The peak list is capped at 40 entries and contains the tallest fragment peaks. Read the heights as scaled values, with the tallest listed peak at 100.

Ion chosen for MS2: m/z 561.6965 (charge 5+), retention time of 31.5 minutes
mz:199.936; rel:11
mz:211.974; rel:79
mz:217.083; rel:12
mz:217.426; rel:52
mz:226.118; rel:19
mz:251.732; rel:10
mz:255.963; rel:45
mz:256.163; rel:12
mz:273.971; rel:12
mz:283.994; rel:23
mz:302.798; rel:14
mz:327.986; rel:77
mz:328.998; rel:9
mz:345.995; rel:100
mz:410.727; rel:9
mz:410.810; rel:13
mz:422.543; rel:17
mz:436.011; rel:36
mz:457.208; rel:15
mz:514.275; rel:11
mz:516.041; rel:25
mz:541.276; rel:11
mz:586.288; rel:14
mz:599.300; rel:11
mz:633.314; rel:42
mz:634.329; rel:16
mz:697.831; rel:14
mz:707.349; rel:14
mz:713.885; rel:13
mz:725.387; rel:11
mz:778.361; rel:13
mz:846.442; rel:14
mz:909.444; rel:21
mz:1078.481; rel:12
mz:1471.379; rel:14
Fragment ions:
mz,ion
586.29,y5
541.28,y10++
633.31,y12++ +PS
422.54,y12+++
725.39,y14++ +AL
514.28,b10++
713.89,b15++
226.12,b2-H2O
634.33,b13-NH3++
Plausible peptides:
  DKPKLSASEALGSAALPSHSSAISQHSK (60%)
Observed mass: 2803.446 Da

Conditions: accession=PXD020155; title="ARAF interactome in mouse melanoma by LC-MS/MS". The sample was sourced from Mus musculus. Experimental condition: strain: NRAS-mutated mouse melanoma cells; material: cultured melanoma cells; medium: HAM F-12 with 10% fetal bovine serum; extract: anti-ARAF immunoprecipitation, on-bead tryptic digest. The sample was digested using trypsin. Acquisition details: instrument Q Exactive HF-X, fragmentation HCD.